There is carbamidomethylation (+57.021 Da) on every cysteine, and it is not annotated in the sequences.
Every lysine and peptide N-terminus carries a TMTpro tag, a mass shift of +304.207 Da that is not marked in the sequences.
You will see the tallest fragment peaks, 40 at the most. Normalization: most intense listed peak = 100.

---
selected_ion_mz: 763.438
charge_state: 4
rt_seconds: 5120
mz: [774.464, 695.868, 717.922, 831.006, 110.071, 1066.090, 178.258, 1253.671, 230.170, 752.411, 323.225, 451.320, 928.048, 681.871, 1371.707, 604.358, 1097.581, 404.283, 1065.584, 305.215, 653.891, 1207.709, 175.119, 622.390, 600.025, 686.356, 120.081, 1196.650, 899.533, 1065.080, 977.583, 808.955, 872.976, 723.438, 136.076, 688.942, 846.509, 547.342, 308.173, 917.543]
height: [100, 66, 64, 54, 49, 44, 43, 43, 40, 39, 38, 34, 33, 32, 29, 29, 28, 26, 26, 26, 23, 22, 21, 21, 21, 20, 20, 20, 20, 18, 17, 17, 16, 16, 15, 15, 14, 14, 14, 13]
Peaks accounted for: 175.119 = y1 +R, 1207.709 = y9, 604.358 = y9^2+, 653.891 = y10^2+ +V, 717.922 = y11^2+ +Q, 774.464 = y12^2+ +I, 831.006 = y13^2+ +L, 899.533 = y14^2+ +H, 600.025 = y14^3+, 928.048 = y15^2+ +G, 977.583 = y16^2+ +V, 404.283 = b1 +V, 622.390 = b3 +AF, 723.438 = b4 +T, 1097.581 = b8, 1196.650 = b9 +V, 1253.671 = b10 +G, 695.868 = b11^2+ +H, 752.411 = b12^2+ +L, 808.955 = b13^2+ +I, 872.976 = b14^2+ +Q, 1065.584 = b19^2+, 308.173 = int(GHL), 110.071 = imm. H, 120.081 = imm. F, 305.215 = cleaved tag, 1066.090 = b19^2+ isotope
Match: VAFTGSTEVGHLIQVAAGSSNLKR (confidence 0.99)
Modified residues: only the fixed ones
Chemical formula: C122[13C]14H226N34[15N]4O40
Bond coverage: 13 of 23
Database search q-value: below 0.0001
From protein: Aldehyde dehydrogenase, mitochondrial (Aldh2, P47738)
Organism: Mus musculus
Measured neutral mass: 3049.723 Da

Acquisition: Taxonomy: Mus musculus. Conditions of this sample: material: heart. Peptides were produced with trypsin as the protease. How were the spectra acquired? On Orbitrap Fusion Lumos, using HCD.